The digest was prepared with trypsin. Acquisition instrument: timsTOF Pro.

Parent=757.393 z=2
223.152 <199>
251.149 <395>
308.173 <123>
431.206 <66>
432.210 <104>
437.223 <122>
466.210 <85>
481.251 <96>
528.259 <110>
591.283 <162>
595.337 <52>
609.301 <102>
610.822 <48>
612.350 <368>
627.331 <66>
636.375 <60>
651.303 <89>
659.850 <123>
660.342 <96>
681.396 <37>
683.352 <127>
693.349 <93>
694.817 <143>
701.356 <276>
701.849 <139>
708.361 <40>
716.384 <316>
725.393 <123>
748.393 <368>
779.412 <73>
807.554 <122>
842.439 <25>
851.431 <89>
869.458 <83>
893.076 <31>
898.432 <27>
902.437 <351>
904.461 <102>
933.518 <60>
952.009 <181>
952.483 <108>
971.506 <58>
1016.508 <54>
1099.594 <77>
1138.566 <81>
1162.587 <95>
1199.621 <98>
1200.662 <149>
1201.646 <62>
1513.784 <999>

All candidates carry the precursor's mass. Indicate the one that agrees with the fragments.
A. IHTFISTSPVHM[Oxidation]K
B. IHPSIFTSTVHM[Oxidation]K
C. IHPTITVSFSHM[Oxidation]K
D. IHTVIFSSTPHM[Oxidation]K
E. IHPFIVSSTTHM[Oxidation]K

Candidate A, IHTFISTSPVHM[Oxidation]K. Matched b and y ion counts: 7 for A, 3 for B, 3 for C, 5 for D and 3 for E.

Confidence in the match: 0.99
Peak annotations: 223.15 -> a2; 251.15 -> b2; 431.21 -> y3; 481.25 -> b4-H2O; 610.82 -> b11^2+; 612.35 -> b5; 627.33 -> y5; 725.39 -> prec-CH4SO^2+; 748.39 -> prec-H2O^2+; 902.44 -> y8; 1162.59 -> y10; 1513.78 -> prec